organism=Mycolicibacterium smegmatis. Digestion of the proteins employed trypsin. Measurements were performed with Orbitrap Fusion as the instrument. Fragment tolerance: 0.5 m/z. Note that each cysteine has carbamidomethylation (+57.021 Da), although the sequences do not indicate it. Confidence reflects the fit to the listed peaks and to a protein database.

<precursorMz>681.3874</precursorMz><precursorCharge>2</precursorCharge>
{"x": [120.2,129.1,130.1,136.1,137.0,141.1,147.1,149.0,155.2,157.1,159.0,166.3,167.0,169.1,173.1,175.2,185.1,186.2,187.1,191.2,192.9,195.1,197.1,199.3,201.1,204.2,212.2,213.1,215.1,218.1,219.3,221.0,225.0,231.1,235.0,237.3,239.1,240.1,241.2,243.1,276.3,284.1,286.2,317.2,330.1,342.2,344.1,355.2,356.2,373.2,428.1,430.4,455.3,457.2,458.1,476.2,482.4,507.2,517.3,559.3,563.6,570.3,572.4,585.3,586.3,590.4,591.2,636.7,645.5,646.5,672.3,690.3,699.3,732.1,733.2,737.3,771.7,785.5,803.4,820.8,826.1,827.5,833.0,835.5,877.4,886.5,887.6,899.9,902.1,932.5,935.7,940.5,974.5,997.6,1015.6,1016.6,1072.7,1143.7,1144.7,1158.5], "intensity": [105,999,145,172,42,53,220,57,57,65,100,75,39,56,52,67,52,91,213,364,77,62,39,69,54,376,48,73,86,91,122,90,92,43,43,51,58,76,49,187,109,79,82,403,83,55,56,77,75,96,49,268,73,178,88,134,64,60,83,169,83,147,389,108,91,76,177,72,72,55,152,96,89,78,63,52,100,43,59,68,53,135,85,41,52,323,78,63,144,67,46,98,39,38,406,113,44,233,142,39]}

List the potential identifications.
{"AFKEDVLEILGK": "99%"}

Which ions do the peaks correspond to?
immonium F (120.2) | y1-H2O (129.1) | y1 (147.1) | y2-H2O (186.2) | y2-NH3 (187.1) | a2 (191.2) | b2-H2O (201.1) | y2 (204.2) | b2 (219.3) | y3 (317.2) | b3-NH3 (330.1) | y4 (430.4) | b4 (476.2) | y5 (559.3) | y10++ (572.4) | b5 (591.2) | b6 (690.3) | y7 (771.7) | b7-H2O (785.5) | b7 (803.4) | y8 (886.5) | y8 isotope (887.6) | b8 (932.5) | y9-H2O (997.6) | y9 (1015.6) | y9 isotope (1016.6) | y10 (1143.7) | y10 isotope (1144.7) | b10 (1158.5)

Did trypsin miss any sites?
After K3; 1 in total.

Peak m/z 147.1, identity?
Ion: y1. m/z: 147.1. Corresponds to the last residue (K), charge 1+.

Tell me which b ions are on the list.
b2, b4, b5, b6, b7, b8 and b10.

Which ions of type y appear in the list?
y1, y2, y3, y4, y5, y7, y8, y9 and y10.